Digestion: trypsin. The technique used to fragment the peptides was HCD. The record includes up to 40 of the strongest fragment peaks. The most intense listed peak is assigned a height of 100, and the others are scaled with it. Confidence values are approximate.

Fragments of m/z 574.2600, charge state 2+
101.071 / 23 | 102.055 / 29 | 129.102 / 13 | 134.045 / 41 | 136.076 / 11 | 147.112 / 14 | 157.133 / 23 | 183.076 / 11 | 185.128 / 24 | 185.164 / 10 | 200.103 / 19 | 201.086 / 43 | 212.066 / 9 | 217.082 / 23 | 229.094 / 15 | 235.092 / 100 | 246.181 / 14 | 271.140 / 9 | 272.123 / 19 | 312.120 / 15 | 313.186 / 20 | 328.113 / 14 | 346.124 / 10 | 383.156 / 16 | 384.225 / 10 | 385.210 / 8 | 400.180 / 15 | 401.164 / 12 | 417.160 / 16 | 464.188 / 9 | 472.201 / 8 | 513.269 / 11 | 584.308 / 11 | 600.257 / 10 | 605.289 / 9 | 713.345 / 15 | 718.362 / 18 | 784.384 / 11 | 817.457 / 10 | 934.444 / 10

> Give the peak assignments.
101.071,immonium Q
102.055,immonium E
134.045,y1
157.133,a2
183.076,internal AE-H2O
185.128,b2
200.103,internal AQ
201.086,internal AE
217.082,y2-H2O
235.092,y2
271.140,internal AQA
272.123,internal AEA
313.186,b3
346.124,y3-H2O
384.225,b4
400.180,internal AQAE
401.164,internal AEAE
417.160,y4-H2O
513.269,b5
584.308,b6
713.345,b7
784.384,b8

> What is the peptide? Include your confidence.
{"IAQAEAEAETD": "secure"}

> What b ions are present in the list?
b2, b3, b4, b5, b6, b7 and b8.